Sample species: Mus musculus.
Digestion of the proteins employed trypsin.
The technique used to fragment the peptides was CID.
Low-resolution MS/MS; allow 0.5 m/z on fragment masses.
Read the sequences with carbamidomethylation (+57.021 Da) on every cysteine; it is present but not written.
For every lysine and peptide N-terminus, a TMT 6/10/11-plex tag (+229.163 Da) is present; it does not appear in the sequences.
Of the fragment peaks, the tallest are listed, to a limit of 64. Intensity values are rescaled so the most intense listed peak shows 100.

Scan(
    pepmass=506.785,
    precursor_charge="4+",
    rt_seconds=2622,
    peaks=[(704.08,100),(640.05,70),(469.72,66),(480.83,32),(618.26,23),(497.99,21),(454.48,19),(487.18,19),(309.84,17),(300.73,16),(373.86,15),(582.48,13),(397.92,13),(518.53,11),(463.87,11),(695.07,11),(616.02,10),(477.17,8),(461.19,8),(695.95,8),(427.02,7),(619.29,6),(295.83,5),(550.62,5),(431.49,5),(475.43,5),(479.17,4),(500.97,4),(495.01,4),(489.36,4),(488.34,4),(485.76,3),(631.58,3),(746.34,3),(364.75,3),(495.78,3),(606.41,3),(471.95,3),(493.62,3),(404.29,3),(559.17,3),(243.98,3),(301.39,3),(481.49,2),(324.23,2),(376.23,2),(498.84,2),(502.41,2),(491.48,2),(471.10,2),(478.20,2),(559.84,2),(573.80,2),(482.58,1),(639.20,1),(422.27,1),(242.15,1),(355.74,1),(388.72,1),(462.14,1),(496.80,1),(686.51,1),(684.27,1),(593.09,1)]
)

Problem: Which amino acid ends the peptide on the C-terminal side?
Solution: Lysine, written K.

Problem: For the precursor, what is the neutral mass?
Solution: Using (m/z − 1.00728) × 4, the mass is 2023.111 Da.

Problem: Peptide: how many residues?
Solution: The peptide has 13 residues.

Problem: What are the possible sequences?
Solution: SSTIQDQQLFDRK (high, 99%)

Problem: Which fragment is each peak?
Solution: b4++ 309.84 | b5++ 373.86 | y4++ 397.92 | b2 404.29 | y5++ 454.48 | y9+++ 469.72 | a3 477.17 | b3-H2O 487.18 | b3-H2O isotope 488.34 | y6++ 518.53 | y7++ 582.48 | b9++ 616.02 | b4 618.26 | b4 isotope 619.29 | y8++ 640.05 | y9-H2O++ 695.07 | y9++ 704.08 | b5 746.34

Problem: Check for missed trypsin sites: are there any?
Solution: 1, after R12.

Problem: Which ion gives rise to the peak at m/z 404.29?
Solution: m/z 404.29 is assigned as b2, that is, the first 2 residues (SS), charge 1+.

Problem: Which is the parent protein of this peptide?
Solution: Actin-binding protein WASF1 (Wasf1, Q8R5H6), residues 103 to 115.